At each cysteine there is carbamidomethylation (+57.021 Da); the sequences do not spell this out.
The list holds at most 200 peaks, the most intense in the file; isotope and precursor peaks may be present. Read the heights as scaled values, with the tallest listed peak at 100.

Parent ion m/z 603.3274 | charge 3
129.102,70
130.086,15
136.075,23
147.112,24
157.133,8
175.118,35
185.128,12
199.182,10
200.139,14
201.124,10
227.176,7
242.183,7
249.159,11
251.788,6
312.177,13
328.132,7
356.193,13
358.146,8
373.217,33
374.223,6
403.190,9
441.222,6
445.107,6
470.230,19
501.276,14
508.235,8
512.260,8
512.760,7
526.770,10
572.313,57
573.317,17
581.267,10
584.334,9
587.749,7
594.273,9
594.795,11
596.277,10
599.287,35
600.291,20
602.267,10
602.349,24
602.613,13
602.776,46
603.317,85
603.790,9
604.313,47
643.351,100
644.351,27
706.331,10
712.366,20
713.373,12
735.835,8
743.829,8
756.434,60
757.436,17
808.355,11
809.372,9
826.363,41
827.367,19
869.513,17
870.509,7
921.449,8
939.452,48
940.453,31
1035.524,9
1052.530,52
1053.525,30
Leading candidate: EVDRNPDLLIAAQPTR
P(correct): 0.99
Lower-ranked matches: -
Theoretical neutral mass: 1806.9588 Da; Error: +0.9 ppm; Explained intensity: 53%; Cleavages seen: 8 of 15; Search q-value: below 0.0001; Neutral mass: 1806.960 Da
Peak labels:
y6	643.351
y7	756.434
y5	572.313
b9	1052.530
b8	939.452
b7	826.363
y1	175.118
y3	373.217
b8 isotope	940.453
b9 isotope	1053.525
y6 isotope	644.351
b7 isotope	827.367
b8++	470.230
y7 isotope	757.436
y5 isotope	573.317
y8	869.513
y4	501.276
y3-NH3	356.193
internal-IA	185.128
b7-H2O	808.355
b5-H2O	596.277
internal-LL-CO	199.182
b9++	526.770
a2	201.124
internal-IA-CO	157.133
b8-H2O	921.449
y8 isotope	870.509
internal-LL	227.176
y3 isotope	374.223

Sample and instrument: Organism: Bacillus atrophaeus ATCC 9372. Shotgun proteomics was used to catalogue the proteome of Bacillus atrophaeus spores, a biological indicator used to test decontamination procedures. Four spore protein samples were analysed. Conditions of this sample: strain: ATCC 9372; material: spores; extract: SDS-PAGE single band, trypsin digest. Proteins were subjected to digestion with trypsin. What were the spectra measured on? Q Exactive HF.